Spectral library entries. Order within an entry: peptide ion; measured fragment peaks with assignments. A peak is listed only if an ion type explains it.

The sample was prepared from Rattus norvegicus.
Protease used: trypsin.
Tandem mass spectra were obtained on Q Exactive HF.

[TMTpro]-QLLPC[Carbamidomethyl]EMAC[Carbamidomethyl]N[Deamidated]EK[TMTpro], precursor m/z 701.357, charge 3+
230.096 , 6 "int. PC[Carbamidomethyl]-CO"
258.091 , 12 "int. PC[Carbamidomethyl]"
276.065 , 3 "int. C[Carbamidomethyl]N[Deamidated]"
290.081 , 6 "int. C[Carbamidomethyl]E"
305.214 , 7 "tag ion"
387.133 , 29 "int. PC[Carbamidomethyl]E"
433.273 , 17 "b1"
451.320 , 30 "y1"
518.174 , 5 "int. PC[Carbamidomethyl]EM"
546.357 , 42 "b2"
562.352 , 4 "y2-H2O"
580.362 , 18 "y2"
631.446 , 8 "a3"
659.441 , 100 "b3"
695.390 , 22 "y3"
855.421 , 24 "y4"
916.525 , 4 "b5"
926.457 , 16 "y5"
1045.567 , 13 "b6"
1057.498 , 5 "y6"
1176.609 , 3 "b7"
1443.626 , 4 "y9"
Chance of being right: 99%

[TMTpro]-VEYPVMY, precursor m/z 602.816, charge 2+
136.076 , 45 "Imm-Y"
182.081 , 17 "y1"
305.215 , 12 "tag ion"
313.122 , 12 "y2"
376.288 , 14 "a1"
404.283 , 31 "b1"
505.331 , 9 "a2"
533.325 , 100 "b2"
668.394 , 8 "a3"
696.389 , 61 "b3"
775.427 , 2 "b4-H2O"
793.442 , 5 "b4"
864.516 , 3 "a5"
892.510 , 5 "b5"
Chance of being right: 98%

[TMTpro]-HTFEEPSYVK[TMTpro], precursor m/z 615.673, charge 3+
110.071 , 84 "Imm-H"
120.081 , 28 "Imm-F"
136.076 , 29 "Imm-Y"
305.215 , 40 "tag ion"
442.274 , 34 "b1"
451.320 , 100 "y1"
525.310 , 9 "b2-H2O"
543.321 , 34 "b2"
550.388 , 51 "y2"
662.393 , 10 "a3"
690.388 , 14 "b3"
713.451 , 23 "y3"
800.485 , 10 "y4"
819.431 , 30 "b4"
Chance of being right: 99%